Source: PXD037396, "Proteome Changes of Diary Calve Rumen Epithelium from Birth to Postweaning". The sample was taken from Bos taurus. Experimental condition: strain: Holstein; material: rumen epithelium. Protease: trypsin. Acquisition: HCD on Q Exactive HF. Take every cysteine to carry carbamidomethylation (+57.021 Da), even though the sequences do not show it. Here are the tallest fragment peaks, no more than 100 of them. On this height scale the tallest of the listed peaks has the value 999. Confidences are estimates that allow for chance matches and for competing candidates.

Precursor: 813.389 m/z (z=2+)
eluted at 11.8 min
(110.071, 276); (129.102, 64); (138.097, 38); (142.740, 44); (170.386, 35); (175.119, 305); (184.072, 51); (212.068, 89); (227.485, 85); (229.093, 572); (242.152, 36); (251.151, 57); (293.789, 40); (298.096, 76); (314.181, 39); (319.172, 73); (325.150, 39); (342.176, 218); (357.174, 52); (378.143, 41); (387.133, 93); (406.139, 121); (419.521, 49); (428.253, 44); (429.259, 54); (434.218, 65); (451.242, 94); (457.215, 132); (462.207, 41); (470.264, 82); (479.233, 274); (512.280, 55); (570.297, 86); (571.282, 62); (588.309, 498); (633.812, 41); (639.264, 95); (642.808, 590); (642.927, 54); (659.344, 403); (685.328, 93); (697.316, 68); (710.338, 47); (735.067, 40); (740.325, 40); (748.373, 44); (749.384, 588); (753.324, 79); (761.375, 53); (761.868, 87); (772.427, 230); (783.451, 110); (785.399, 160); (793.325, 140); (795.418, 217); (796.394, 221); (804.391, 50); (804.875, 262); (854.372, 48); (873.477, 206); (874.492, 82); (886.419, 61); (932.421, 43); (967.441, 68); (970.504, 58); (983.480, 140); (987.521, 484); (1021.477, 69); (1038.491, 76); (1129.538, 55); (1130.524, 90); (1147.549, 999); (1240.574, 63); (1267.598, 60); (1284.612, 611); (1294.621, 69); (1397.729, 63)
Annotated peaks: y(1)+ +R at 175.12 | y(3)+ +GS at 319.17 | y(6)+ +PTA at 588.31 | y(7)+ +A at 659.34 | y(8)+ +I at 772.43 | y(9)+ +T at 873.48 | y(10)+ +N at 987.52 | y(11)+ +C at 1147.55 | y(12)+ +H at 1284.61 | y(12)++ at 642.81 | b(2)+ +NN at 229.09 | b(3)+ +I at 342.18 | b(4)+ +H at 479.23 | b(5)+ +C at 639.26 | b(8)+ +NTI at 967.44 | y(6)-H2O+ at 570.30 | y(6)-NH3+ at 571.28 | y(10)-NH3+ at 970.50 | y(11)-H2O+ at 1129.54 | y(11)-NH3+ at 1130.52 | y(12)-NH3+ at 1267.60 | b(2)-NH3+ at 212.07 | b(3)-NH3+ at 325.15 | b(4)-NH3+ at 462.21 | a(3)+ at 314.18 | a(4)+ at 451.24 | parent-H2O++ at 804.39 | parent-NH3++ at 804.88 | int IH at 251.15 | int HC at 298.10 | H immonium at 110.07
Plausible peptides: {"NNIHCNTIAPTAGSR": 0.99}
PTMs: only the fixed ones; Theoretical neutral mass: 1624.7740 Da; Share of listed intensity explained: 64%; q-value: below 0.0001; Residues the ladder does not order: P10-A12, G13-S14